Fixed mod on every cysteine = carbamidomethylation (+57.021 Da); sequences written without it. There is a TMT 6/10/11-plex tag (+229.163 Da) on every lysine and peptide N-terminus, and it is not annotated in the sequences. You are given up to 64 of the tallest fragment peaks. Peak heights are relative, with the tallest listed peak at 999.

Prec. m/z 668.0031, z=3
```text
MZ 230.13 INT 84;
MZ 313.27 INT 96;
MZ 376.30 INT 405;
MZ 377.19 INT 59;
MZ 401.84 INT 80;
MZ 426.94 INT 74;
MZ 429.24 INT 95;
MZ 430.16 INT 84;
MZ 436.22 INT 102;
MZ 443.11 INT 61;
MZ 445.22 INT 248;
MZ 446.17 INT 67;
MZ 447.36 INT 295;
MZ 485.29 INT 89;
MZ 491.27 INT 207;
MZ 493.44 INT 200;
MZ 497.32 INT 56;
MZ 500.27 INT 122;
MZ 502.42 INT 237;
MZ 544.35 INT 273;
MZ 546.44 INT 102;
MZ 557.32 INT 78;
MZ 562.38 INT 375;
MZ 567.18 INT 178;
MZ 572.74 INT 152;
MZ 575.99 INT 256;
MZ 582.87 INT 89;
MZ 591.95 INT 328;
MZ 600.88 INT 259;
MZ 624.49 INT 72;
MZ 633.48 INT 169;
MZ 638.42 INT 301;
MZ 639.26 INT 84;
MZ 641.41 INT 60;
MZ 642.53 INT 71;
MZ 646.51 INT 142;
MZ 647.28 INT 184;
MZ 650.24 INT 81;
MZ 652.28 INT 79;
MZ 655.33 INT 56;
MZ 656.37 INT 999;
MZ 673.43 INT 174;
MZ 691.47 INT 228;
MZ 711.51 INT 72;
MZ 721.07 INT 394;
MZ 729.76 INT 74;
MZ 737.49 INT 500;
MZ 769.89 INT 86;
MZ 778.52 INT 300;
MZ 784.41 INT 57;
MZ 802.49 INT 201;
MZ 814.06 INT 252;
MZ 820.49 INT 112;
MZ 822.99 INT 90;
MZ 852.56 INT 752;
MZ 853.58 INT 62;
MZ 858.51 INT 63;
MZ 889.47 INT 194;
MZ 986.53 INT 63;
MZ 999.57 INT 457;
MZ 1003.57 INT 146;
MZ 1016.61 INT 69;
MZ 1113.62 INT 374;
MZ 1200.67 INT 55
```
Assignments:
656.37 b10++
852.56 b6+
737.49 b5+
999.57 b7+
376.30 y1+
721.07 b11++
562.38 y3+
1113.62 b8+
591.95 b9-H2O++
638.42 b4+
778.52 b12++
447.36 y2+
544.35 y3-H2O+
600.88 b9++
575.99 y8++
814.06 b13++
445.22 y6++
502.42 y7++
691.47 y4+
491.27 b3+ or b7-H2O++
802.49 y5+
493.44 y7-H2O++
889.47 y6+
673.43 y4-H2O+
633.48 y9++
1003.57 y7+
500.27 b7++
639.26 b4+ iso1
401.84 y5++
557.32 b8++
624.49 y9-H2O++
858.51 y13++
986.53 y7-NH3+
853.58 b6+ iso1
377.19 y1+ iso1
784.41 y5-H2O+
1200.67 b9+
Best match: GFGFVDFNSE[Dehydrated]EDAK (prob. 0.45); else GFGFVDFNS[Dehydrated]EEDAK (prob. 0.20); else GFGFVDFNSEED[Dehydrated]AK (prob. 0.15); else GFGFVDFNSEE[Dehydrated]DAK (prob. 0.10)
Too few site-determining ions to place the modification firmly.
Measured neutral mass: 2000.987 Da

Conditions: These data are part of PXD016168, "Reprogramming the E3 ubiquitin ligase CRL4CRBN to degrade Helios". Organism: Homo sapiens. Conditions of this sample: run type: fraction series; strain: Jurkat; material: cells; health: T-cell acute lymphoblastic leukemia cell line; time: 4 hours; tmt channels: vehicle (DMSO) x3, ALV1 1 µM, ALV2 1 µM; fraction: 16. The peptides result from digestion with trypsin. The peptide ions were fragmented by CID; the mass spectrometer was Orbitrap Fusion Lumos. Low-resolution MS/MS; allow 0.5 m/z on fragment masses.